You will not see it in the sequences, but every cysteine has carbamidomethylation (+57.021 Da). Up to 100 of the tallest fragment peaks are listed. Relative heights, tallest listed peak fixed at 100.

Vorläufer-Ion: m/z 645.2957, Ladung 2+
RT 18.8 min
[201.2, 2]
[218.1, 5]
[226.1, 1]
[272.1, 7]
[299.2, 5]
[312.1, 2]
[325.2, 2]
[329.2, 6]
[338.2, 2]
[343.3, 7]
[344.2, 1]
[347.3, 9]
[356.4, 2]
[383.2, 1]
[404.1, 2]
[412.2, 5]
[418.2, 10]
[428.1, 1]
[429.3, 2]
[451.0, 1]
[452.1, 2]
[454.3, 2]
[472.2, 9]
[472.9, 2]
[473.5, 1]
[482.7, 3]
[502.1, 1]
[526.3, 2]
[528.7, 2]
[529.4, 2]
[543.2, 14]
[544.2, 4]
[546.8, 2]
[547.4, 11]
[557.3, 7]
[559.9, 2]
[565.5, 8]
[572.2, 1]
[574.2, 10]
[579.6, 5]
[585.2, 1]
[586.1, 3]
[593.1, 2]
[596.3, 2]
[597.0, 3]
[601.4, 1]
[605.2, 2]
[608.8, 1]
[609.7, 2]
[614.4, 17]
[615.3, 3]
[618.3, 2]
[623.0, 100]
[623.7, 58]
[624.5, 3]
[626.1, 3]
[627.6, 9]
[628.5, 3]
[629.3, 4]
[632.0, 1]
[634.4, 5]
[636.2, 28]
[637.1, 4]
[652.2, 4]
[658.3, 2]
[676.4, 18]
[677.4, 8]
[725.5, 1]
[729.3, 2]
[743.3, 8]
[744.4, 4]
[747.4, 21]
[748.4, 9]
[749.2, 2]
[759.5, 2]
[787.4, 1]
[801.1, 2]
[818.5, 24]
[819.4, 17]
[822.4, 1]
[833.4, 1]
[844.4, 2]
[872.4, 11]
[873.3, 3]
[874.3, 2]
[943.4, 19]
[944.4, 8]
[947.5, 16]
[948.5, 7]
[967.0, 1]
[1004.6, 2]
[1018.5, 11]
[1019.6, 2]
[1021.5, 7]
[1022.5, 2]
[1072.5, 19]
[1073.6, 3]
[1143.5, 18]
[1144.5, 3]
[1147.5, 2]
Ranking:
* AAEAEAAEEAEAK	very strong
Monoisotopic mass: 1288.5783 Da
Precursor error: -1.1 ppm
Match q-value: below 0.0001
Source protein: BCCT family transporter (B2M23_08005, A0AAC9W2T5)
Precursor neutral mass: 1288.577 Da
Order not shown by the fragments: none
Peak labels: y2 at 218.1; y3 at 347.3; y4 at 418.2; y5 at 547.4; y6 at 676.4; y7 at 747.4; y8 at 818.5; y9 at 947.5; y10 at 1018.5; y11²⁺ at 574.2; b4 at 343.3; b5 at 472.2; b6 at 543.2; b7 at 614.4; b8 at 743.3; b9 at 872.4; b10 at 943.4; b11 at 1072.5; b12 at 1143.5; y3-H2O at 329.2; y7-H2O at 729.3; y11-H2O²⁺ at 565.5; b4-H2O at 325.2; b5-H2O at 454.3; b7-H2O at 596.3; a9 at 844.4; prec-H2O²⁺ at 636.2; b6 13C at 544.2; b7 13C at 615.3; y6 13C at 677.4; b8 13C at 744.4; y7 13C at 748.4; b9 13C at 873.3; b10 13C at 944.4; y9 13C at 948.5; y10 13C at 1019.6; b11 13C at 1073.6; b12 13C at 1144.5

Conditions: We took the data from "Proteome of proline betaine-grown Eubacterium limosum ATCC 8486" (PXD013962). Taxonomy: Eubacterium limosum. Sample details: strain: ATCC 8486; material: cells; medium: defined medium with 50 mM proline betaine; treatment: growth substrate proline betaine. Protein cleavage by trypsin. What were the spectra measured on? Orbitrap Fusion. Low-resolution MS/MS; allow 0.5 m/z on fragment masses.